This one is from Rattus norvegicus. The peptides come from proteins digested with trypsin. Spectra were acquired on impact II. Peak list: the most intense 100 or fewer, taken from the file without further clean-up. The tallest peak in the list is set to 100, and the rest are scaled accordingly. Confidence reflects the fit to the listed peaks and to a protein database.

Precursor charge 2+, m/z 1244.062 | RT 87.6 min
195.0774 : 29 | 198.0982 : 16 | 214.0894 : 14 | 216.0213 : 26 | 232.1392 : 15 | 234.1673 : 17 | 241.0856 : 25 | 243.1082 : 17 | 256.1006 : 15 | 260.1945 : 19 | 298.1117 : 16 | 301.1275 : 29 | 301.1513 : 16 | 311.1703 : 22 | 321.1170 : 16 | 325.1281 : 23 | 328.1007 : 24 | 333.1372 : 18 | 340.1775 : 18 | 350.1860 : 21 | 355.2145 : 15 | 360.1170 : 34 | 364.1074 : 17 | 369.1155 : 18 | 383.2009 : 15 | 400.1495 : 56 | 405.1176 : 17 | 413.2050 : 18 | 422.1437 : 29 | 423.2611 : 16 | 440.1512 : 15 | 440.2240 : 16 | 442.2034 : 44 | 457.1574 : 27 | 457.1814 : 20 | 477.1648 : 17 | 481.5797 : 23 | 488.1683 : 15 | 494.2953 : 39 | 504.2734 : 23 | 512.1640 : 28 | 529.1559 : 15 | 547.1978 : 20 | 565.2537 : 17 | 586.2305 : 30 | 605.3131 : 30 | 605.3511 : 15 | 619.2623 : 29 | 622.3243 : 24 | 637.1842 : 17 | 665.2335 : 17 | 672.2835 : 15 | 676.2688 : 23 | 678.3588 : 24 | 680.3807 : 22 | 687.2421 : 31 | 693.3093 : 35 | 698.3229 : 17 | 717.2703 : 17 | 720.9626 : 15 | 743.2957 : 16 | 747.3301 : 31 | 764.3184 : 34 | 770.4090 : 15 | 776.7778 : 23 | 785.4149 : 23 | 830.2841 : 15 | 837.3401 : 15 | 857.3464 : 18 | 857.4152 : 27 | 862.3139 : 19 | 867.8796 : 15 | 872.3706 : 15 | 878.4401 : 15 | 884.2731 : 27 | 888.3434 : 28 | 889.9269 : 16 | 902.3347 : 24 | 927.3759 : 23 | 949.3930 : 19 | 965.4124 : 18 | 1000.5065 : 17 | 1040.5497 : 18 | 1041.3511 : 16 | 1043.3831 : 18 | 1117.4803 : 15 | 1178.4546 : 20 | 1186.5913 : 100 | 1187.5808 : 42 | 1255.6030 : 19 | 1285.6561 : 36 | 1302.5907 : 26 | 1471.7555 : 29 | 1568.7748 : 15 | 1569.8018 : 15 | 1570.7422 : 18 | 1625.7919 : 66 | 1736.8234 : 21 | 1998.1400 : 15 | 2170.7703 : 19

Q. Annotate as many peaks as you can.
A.
mz,ion
1186.5913,y9
1625.7919,y13
494.2953,y4
1285.6561,y10
586.2305,b5-H2O
301.1275,b2
1471.7555,y11
785.4149,y6
1736.8234,y14-H2O
457.1814,b4-H2O
260.1945,y2
862.3139,b7
1000.5065,y8
440.2240,int(GPWV)
423.2611,y3
1568.7748,y12

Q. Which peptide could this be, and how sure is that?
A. WNSSEEEGPWVWNTYQAYLK, probability 0.99